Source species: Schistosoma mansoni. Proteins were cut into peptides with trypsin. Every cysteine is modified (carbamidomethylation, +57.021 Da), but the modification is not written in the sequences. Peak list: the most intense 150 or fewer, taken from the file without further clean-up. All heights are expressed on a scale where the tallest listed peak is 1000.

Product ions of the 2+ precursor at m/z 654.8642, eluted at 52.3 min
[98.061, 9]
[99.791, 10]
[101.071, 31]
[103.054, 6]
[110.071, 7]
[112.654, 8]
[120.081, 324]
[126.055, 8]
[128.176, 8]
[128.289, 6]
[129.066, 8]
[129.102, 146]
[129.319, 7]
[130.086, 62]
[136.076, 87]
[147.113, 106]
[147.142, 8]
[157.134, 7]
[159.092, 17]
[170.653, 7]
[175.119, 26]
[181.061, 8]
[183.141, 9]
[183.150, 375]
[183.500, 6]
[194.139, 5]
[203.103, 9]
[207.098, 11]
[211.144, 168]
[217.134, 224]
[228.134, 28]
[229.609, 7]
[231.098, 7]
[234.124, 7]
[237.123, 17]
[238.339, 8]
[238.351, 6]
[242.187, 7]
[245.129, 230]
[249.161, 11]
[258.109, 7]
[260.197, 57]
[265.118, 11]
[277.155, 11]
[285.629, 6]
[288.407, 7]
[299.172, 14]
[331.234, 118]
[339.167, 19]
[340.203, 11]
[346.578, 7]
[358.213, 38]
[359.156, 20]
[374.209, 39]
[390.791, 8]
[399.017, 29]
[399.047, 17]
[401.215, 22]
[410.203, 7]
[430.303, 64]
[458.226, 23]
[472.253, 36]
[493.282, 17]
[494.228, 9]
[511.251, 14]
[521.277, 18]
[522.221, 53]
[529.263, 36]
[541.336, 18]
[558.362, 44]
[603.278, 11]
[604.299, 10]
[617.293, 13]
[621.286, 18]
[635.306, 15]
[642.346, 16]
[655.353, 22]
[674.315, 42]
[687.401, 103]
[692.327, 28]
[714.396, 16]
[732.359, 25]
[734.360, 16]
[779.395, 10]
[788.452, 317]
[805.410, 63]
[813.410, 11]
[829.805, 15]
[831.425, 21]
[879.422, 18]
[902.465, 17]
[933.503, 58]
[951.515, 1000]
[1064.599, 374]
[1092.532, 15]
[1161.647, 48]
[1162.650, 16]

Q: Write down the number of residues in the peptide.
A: Residues: 11.

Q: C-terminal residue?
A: Lysine, symbol K.

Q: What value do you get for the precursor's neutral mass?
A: A neutral mass of 1307.714 Da follows from (m/z − 1.00728) × 2.

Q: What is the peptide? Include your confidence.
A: FPIYTEQVALK (confidence 99%)

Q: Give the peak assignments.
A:
147.113 → y1 +K
260.197 → y2 +L
331.234 → y3 +A
430.303 → y4 +V
558.362 → y5 +Q
687.401 → y6 +E
788.452 → y7 +T
951.515 → y8 +Y
1064.599 → y9 +I
1161.647 → y10 +P
245.129 → b2 +FP
358.213 → b3 +I
521.277 → b4 +Y
879.422 → b7 +TEQ
129.102 → y1-H2O
130.086 → y1-NH3
242.187 → y2-H2O
541.336 → y5-NH3
933.503 → y8-H2O
340.203 → b3-H2O
217.134 → a2
493.282 → a4
183.150 → PI-CO internal
203.103 → TE-CO internal
211.144 → PI internal
228.134 → QV internal
231.098 → TE internal
237.123 → YT-CO internal
249.161 → IY-CO internal
258.109 → EQ internal
265.118 → YT internal
277.155 → IY internal
299.172 → QVA internal
359.156 → TEQ internal
374.209 → PIY internal
458.226 → TEQV internal
522.221 → YTEQ internal
604.299 → PIYTE internal
732.359 → PIYTEQ internal
101.071 → Imm-Q
120.081 → Imm-F
136.076 → Imm-Y
1162.650 → y10 M+1